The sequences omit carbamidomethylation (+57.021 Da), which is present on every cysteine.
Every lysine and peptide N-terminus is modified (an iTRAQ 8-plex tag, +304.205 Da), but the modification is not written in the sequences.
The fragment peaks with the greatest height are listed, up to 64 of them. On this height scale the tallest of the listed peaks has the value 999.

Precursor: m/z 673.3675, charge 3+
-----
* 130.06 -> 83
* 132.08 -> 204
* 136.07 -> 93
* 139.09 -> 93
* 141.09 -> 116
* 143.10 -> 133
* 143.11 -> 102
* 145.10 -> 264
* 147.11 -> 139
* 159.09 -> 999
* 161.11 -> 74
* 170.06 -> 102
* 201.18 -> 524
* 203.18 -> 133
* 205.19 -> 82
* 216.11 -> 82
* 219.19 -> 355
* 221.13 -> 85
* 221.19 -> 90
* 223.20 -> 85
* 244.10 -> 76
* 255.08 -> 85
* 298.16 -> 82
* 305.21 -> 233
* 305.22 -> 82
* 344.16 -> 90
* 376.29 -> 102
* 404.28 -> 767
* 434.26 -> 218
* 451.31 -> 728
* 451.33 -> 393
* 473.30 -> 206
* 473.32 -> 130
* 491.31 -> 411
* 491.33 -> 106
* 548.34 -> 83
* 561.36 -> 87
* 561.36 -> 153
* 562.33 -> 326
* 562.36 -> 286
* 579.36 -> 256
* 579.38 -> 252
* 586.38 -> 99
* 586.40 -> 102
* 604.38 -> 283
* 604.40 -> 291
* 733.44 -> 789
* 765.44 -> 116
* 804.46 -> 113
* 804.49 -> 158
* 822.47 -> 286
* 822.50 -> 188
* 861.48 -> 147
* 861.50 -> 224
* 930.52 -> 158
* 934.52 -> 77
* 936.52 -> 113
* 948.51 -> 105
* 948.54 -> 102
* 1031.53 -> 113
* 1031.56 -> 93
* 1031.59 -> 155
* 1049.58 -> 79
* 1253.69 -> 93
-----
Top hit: VSIEAGSTFGWQK
Estimated confidence: near certain, 99%
Not ruled out: none
Mods: only the fixed ones | Molecular formula: C78[13C]14H144N22[15N]2O26 | Precursor mass error: -14.2 ppm | Cleavages seen: 11 of 12 | Residues the ladder does not order: G10-W11
Fragment ions: [(159.09, "immonium W"), (733.44, "b4"), (404.28, "b1"), (451.31, "y1"), (491.31, "b2"), (604.40, "b3"), (562.36, "y2-NH3"), (822.47, "y4"), (579.38, "y2"), (861.50, "b6"), (473.30, "b2-H2O"), (804.49, "b5"), (930.52, "b7-H2O"), (561.36, "y2-H2O"), (948.54, "b7"), (376.29, "a1"), (586.38, "b3-H2O"), (1031.56, "b8-H2O"), (1049.58, "b8")]

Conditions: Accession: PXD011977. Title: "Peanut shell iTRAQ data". The biological material was derived from Arachis hypogaea. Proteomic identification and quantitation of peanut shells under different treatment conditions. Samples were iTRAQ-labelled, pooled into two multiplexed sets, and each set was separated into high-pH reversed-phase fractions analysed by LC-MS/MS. Experimental condition: run type: fraction series; material: shell; extract: high-pH reversed-phase peptide fraction; itraq channels: mixed treatment conditions. Proteolysis: trypsin. The peptides were measured on TripleTOF 5600.